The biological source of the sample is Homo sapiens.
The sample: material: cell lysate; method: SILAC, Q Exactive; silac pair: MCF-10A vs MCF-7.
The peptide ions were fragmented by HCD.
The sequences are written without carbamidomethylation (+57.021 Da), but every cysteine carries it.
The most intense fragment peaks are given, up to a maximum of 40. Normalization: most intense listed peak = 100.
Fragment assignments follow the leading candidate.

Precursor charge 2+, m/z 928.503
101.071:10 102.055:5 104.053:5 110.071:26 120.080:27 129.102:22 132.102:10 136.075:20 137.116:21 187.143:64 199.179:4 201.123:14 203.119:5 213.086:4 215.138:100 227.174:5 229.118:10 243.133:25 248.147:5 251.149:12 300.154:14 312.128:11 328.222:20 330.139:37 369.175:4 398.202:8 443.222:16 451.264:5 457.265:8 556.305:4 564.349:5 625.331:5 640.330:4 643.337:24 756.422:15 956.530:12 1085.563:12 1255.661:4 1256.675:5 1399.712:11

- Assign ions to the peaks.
  imm E (102.055) | imm H (110.071) | a2 (187.143) | int. LL-CO (199.179) | int. SI (201.123) | b2 (215.138) | int. LL (227.174) | int. LE (243.133) | int. IH (251.149) | int. LEG (300.154) | y3-H2O (312.128) | b3 (328.222) | y3 (330.139) | y4 (443.222) | int. SIIH (451.264) | b4 (457.265) | y5 (556.305) | y6-H2O (625.331) | b7-H2O (640.330) | y6 (643.337) | y7 (756.422) | y9 (956.530) | y10 (1085.563)

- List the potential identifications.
  TLLEGSGLESIISIIHSS, 0.99

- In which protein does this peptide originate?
  Fatty acid synthase (FASN, P49327), residues 2483 to 2500.